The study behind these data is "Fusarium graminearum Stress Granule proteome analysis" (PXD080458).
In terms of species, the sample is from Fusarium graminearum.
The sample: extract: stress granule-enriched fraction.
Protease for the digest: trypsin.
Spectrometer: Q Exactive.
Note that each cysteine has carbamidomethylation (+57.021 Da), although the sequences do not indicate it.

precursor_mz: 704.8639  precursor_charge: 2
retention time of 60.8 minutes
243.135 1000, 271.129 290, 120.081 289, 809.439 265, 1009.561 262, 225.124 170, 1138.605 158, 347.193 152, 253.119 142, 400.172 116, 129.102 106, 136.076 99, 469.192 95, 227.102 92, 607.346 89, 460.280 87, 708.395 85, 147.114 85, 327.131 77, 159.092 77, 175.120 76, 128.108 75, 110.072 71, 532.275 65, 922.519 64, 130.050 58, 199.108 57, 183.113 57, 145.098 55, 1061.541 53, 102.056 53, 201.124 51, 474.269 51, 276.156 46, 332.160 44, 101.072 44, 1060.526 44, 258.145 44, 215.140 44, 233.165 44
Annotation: 102.06: immonium E | 120.08: immonium F | 129.10: y1-H2O | 130.05: a1 | 147.11: y1 | 183.11: internal-SL-H2O | 201.12: internal-SL | 215.14: internal-LT | 243.14: a2 | 253.12: b2-H2O | 258.15: y2-H2O | 271.13: b2 | 276.16: y2 | 347.19: y3 | 400.17: b3 | 460.28: y4 | 469.19: b4-H2O | 607.35: y5 | 708.40: y6 | 809.44: y7 | 922.52: y8 | 1009.56: y9 | 1138.61: y10
Peptide: [+42.0106]-DLESLTTFIAEK
ID confidence: 75%
Alternatives: other (prob. 25%)
Observed mass: 1407.713 Da